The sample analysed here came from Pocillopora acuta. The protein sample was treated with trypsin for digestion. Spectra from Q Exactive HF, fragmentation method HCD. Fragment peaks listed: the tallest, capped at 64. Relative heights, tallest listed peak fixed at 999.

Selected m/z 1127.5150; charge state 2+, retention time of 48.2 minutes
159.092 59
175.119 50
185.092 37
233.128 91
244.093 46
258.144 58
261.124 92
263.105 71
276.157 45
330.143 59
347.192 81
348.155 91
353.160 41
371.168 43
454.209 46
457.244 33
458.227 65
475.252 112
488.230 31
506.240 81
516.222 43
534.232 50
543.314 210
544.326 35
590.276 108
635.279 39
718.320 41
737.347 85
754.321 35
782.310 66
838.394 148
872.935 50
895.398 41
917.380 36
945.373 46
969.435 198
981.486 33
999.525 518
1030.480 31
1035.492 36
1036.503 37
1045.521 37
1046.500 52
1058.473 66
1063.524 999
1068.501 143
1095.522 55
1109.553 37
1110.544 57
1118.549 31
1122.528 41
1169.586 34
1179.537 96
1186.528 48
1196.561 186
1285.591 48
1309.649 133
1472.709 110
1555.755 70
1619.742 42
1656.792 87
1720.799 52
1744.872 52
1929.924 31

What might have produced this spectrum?
YPSWTM(ox)YIQVMTFDQAEK [almost certain, 99%]

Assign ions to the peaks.
  159.092 immonium W
  185.092 internal PS
  233.128 a2
  244.093 internal DQ
  258.144 y2-H2O
  261.124 b2
  263.105 internal FD
  276.157 y2
  330.143 b3-H2O
  347.192 y3
  348.155 b3
  353.160 internal PSW-H2O
  371.168 internal PSW
  457.244 y4-H2O
  458.227 y4-NH3
  475.252 y4
  506.240 a4
  516.222 b4-H2O
  534.232 b4
  590.276 y5
  635.279 b5
  718.320 b6-CH4SO
  737.347 y6
  754.321 a6
  782.310 b6
  838.394 y7
  945.373 b7
  969.435 y8
  1058.473 b8
  1068.501 y9
  1122.528 b9-CH4SO
  1179.537 y10-NH3
  1186.528 b9
  1196.561 y10
  1285.591 b10
  1309.649 y11
  1472.709 y12
  1555.755 y13-CH4SO
  1619.742 y13
  1656.792 y14-CH4SO
  1720.799 y14

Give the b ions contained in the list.
b2, b3, b4, b5, b6, b7, b8, b9 and b10.